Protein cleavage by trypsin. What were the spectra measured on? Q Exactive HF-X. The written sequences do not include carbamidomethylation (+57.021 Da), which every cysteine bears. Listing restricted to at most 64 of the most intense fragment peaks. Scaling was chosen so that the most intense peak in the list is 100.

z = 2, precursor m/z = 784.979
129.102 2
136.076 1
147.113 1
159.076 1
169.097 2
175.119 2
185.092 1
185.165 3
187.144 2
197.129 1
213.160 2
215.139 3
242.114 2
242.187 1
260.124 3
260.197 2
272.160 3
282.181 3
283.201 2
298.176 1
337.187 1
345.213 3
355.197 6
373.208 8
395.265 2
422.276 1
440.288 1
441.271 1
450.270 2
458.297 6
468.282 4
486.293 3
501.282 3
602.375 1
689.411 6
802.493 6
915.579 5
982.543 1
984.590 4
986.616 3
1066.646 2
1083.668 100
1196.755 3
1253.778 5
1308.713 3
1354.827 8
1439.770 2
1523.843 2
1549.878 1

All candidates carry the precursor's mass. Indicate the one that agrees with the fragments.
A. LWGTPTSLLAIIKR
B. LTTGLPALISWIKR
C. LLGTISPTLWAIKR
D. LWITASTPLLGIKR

B, which is LTTGLPALISWIKR.

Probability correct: 99%
Peak assignments: 175.12 y1, 602.38 y4, 689.41 y5, 802.49 y6, 915.58 y7, 458.30 y7²⁺, 986.62 y8, 1083.67 y9, 1196.76 y10, 1253.78 y11, 1354.83 y12, 215.14 b2, 373.21 b4, 486.29 b5, 1066.65 y9-NH3, 197.13 b2-H2O, 298.18 b3-H2O, 355.20 b4-H2O, 468.28 b5-H2O, 187.14 a2, 345.21 a4, 159.08 int. TG, 169.10 int. PA, 242.11 int. TTG-H2O, 242.19 int. IK, 260.12 int. TTG, 272.16 int. TGL, 282.18 int. LPA, 395.27 int. LPAL